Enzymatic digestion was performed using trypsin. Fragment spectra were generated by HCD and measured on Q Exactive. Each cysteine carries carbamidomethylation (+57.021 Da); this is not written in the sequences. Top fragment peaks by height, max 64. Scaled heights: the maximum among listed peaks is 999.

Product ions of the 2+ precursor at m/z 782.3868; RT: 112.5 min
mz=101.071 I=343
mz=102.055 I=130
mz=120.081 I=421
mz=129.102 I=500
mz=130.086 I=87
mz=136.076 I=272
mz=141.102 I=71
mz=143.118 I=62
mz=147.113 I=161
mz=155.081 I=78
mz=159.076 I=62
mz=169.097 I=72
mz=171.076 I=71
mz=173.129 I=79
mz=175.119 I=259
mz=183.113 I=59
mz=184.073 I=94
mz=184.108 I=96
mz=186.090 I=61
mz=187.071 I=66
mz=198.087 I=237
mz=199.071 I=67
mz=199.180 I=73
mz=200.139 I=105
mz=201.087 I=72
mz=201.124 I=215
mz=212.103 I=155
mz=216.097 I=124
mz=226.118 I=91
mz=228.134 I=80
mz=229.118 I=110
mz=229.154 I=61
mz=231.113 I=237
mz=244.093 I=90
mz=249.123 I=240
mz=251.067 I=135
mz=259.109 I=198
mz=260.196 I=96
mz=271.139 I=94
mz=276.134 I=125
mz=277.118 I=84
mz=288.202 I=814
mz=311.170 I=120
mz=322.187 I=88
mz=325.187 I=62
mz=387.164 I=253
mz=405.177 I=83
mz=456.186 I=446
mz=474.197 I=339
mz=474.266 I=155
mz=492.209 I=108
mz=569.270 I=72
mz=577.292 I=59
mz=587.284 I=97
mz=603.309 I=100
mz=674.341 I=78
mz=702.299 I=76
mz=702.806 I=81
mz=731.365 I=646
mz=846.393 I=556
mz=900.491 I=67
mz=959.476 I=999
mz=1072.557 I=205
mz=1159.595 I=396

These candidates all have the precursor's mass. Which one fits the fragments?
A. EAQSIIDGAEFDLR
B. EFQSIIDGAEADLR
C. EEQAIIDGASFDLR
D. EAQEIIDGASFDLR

B = EFQSIIDGAEADLR.

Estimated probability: 99%
Peak annotations: y(1)+ +R at 175.119 | y(2)+ +L at 288.202 | y(4)+ +AD at 474.266 | y(5)+ +E at 603.309 | y(6)+ +A at 674.341 | y(7)+ +G at 731.365 | y(8)+ +D at 846.393 | y(9)+ +I at 959.476 | y(10)+ +I at 1072.557 | y(11)+ +S at 1159.595 | b(2)+ +EF at 277.118 | b(3)+ +Q at 405.177 | b(4)+ +S at 492.209 | b(2)-H2O+ at 259.109 | b(3)-H2O+ at 387.164 | b(4)-H2O+ at 474.197 | b(5)-H2O+ at 587.284 | a(1)+ at 102.055 | a(2)+ at 249.123 | AD-CO internal at 159.076 | SI-CO internal at 173.129 | SI-H2O internal at 183.113 | AD internal at 187.071 | QS-H2O internal at 198.087 | AE internal at 201.087 | SI internal at 201.124 | QS internal at 216.097 | ID internal at 229.118 | DGA internal at 244.093 | FQ internal at 276.134 | immonium Q at 101.071 | immonium F at 120.081